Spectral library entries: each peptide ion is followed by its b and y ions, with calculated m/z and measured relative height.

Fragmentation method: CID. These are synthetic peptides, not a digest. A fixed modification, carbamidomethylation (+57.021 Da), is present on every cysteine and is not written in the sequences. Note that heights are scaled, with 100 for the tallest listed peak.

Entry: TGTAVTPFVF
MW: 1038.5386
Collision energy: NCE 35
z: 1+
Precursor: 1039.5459
m/z, int, assignment
412.223, 2, y3
430.230, 2, b5
509.276, 54, y4
531.277, 10, b6
610.324, 24, y5
628.330, 3, b7
709.392, 4, y6
775.398, 16, b8
874.467, 100, b9
881.477, 1, y8
938.498, 1, y9
END

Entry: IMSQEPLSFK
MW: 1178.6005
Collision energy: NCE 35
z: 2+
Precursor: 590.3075
m/z, int, assignment
245.132, 15, b2
294.181, 4, y2
332.164, 3, b3
381.213, 7, y3
424.729, 1, y7 2+
460.222, 3, b4
468.245, 13, y8 2+
494.297, 1, y4
533.766, 11, y9 2+
720.393, 13, y6
799.402, 5, b7
848.451, 7, y7
886.434, 2, b8
935.483, 100, y8
1033.502, 3, b9
1066.524, 4, y9
END

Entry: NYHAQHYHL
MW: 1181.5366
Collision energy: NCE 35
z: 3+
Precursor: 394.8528
m/z, int, assignment
132.102, 4, y1
243.608, 1, b4 2+
269.161, 1, y2
278.114, 8, b2
285.145, 7, y4 2+
307.638, 3, b5 2+
349.174, 3, y5 2+
376.167, 9, b6 2+
384.693, 38, y6 2+
415.172, 2, b3
432.224, 6, y3
453.222, 100, y7 2+
457.699, 1, b7 2+
486.210, 3, b4
526.228, 54, b8 2+
534.754, 43, y8 2+
569.283, 5, y4
614.268, 2, b5
697.342, 1, y5
END

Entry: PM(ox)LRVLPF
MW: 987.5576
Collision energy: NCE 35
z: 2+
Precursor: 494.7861
m/z, int, assignment
166.086, 7, y1
245.095, 3, b2
263.139, 58, y2
363.720, 9, b6 2+
376.223, 3, y3
412.247, 34, b7 2+
446.260, 1, y7 2+
475.292, 1, y4
514.281, 2, b4
613.349, 5, b5
631.393, 2, y5
726.433, 100, b6
744.477, 9, y6
823.486, 3, b7
891.512, 3, y7
END

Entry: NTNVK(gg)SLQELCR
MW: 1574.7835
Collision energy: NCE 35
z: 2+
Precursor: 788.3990
m/z, int, assignment
330.141, 7, b3
335.150, 18, y2
429.209, 22, b4
448.234, 21, y3
574.298, 11, y8 2+
577.276, 41, y4
621.328, 2, b10 2+
623.832, 15, y9 2+
671.347, 20, b5
680.854, 44, y10 2+
701.343, 1, b11 2+
705.335, 45, y5
731.378, 72, y11 2+
758.379, 8, b6
818.419, 21, y6
871.463, 11, b7
905.451, 100, y7
999.522, 13, b8
1128.564, 10, b9
1147.589, 63, y8
1241.648, 11, b10
1246.657, 13, y9
1360.700, 4, y10
1401.679, 9, b11
END